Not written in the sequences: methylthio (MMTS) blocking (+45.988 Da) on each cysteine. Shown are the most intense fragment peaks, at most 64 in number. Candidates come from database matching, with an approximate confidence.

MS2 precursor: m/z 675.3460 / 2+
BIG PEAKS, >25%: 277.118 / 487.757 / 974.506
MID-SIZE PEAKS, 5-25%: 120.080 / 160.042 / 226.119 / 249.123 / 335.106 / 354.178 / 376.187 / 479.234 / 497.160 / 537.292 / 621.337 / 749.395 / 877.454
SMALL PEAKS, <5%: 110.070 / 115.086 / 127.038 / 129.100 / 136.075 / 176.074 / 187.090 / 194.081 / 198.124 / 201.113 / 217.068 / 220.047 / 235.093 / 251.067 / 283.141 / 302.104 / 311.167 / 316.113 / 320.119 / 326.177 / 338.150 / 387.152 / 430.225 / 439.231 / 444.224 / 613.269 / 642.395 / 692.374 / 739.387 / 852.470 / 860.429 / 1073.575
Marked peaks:
621.337 y5
692.374 y6
749.395 y7
877.454 y8
439.231 y8 2+
974.506 y9
487.757 y9 2+
1073.575 y10
537.292 y10 2+
277.118 b2
376.187 b3
860.429 y8-NH3
430.225 y8-H2O 2+
249.123 a2
198.124 internal-PQ-CO
226.119 internal-PQ
283.141 internal-PQG
354.178 internal-PQGA
120.080 F immonium
ID: FEVPQGAPTFTR
Chance of being right: 99%
Lower-ranked matches: -
Modified residues: none
Monoisotopic mass: 1348.6776 Da
Precursor error: -0.1 ppm
Share of listed intensity explained: 79%
Bonds covered: 6 of 11
Neutral mass: 1348.677 Da
Order not fixed by the main ion series: F1-E2, P8-R12

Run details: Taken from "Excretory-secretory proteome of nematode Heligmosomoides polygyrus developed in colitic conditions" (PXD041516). The analysed material came from Heligmosomoides polygyrus bakeri. The sample: material: excretory-secretory products; time: L4 stage (6 days post infection). Proteolysis was carried out with trypsin. Acquisition instrument: LTQ Orbitrap Elite.